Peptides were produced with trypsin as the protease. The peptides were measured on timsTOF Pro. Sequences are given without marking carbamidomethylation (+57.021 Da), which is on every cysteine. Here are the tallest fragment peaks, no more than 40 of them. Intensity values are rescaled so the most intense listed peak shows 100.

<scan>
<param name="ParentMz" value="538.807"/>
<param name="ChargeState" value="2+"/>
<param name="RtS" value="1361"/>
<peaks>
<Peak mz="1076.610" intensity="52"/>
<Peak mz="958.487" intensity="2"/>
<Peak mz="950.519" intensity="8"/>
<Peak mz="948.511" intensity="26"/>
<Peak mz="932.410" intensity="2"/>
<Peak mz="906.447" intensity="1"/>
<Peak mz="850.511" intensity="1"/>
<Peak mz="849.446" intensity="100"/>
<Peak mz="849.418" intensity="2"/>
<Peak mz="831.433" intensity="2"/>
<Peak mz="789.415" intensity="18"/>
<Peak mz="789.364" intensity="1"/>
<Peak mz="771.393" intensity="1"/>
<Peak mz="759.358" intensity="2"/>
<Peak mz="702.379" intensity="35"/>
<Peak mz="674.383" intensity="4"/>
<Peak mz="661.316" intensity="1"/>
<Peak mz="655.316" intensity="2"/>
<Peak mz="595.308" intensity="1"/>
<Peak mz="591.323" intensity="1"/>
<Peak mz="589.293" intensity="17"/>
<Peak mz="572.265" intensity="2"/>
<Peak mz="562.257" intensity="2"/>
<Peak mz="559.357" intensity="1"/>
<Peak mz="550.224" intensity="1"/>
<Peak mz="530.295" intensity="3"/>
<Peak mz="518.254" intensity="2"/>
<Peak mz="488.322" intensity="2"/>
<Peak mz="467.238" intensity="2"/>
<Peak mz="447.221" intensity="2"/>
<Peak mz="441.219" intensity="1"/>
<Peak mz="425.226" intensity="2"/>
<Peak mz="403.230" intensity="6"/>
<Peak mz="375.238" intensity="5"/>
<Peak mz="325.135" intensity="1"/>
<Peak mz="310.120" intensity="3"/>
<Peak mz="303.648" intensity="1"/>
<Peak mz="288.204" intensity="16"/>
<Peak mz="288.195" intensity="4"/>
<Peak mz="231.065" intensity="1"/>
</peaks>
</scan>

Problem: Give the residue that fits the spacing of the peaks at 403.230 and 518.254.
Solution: The residue mass of aspartate (D) is 115.027, which matches the gap of 115.024.

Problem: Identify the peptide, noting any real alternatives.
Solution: KVFLADDIR (0.99)

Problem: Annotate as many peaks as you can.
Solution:
| m/z | ion |
|---|---|
| 849.446 | y7 |
| 1076.610 | p |
| 702.379 | y6 |
| 948.511 | y8 |
| 789.415 | b7 |
| 589.293 | y5 |
| 288.204 | y2 |
| 403.230 | y3 |
| 375.238 | b3 |
| 674.383 | b6 |
| 530.295 | p-NH3++ |
| 831.433 | y7-H2O |
| 572.265 | y5-NH3 |
| 488.322 | b4 |
| 518.254 | y4 |
| 425.226 | y7++ |
| 447.221 | FLAD internal |
| 559.357 | b5 |
| 771.393 | b7-H2O |

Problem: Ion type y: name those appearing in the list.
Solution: y2, y3, y4, y5, y6, y7 and y8.

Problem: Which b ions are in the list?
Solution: b3, b4, b5, b6 and b7.